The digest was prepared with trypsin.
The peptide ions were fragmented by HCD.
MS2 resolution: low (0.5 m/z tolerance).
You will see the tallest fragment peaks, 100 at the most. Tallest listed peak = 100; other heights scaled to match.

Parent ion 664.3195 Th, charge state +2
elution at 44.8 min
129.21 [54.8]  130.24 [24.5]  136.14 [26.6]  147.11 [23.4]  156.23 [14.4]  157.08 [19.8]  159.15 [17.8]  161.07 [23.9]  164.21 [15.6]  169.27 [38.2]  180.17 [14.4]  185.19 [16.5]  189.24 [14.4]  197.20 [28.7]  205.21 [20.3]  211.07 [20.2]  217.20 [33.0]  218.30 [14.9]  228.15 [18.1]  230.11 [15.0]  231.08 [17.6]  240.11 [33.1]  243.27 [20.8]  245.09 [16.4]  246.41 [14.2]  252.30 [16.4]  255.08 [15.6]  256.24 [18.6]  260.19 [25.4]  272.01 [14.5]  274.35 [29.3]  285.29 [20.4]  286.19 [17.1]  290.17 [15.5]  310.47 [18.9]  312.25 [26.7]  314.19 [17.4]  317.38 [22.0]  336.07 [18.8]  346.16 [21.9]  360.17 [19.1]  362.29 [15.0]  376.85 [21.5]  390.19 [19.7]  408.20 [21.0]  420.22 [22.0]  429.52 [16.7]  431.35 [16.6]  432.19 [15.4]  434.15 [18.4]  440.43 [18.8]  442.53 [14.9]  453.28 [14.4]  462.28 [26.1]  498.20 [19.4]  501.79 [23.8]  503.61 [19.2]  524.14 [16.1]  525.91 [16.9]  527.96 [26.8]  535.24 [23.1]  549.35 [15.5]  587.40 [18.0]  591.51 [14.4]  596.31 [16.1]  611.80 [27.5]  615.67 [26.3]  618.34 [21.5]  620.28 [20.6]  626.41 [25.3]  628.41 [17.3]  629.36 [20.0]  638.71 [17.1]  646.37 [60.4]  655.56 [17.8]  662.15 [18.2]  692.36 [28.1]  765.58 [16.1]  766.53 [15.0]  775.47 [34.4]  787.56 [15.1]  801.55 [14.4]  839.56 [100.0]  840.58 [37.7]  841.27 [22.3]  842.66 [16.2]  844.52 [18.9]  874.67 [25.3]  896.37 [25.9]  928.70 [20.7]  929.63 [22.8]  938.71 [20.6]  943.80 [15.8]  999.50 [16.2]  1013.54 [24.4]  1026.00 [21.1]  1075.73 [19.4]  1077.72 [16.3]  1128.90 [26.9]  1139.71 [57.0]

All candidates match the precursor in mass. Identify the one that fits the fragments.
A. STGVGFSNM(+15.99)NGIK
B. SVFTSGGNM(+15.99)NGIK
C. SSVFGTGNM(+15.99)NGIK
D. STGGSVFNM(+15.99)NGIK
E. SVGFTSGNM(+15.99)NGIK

D, namely STGGSVFNM(+15.99)NGIK. b and y ion matches: 10 for A, 6 for B, 7 for C, 13 for D and 5 for E.

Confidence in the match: firm
Annotation: 129.21 y1-18, 147.11 y1, 161.07 a2, 189.24 b2, 228.15 b3-18, 243.27 y2-17, 260.19 y2, 285.29 b4-18, 317.38 y3, 362.29 a5, 390.19 b5, 431.35 y4, 618.34 b7-18, 655.56 prec-18(2+), 692.36 y6, 839.56 y7, 840.58 y7+i, 938.71 y8, 1139.71 y11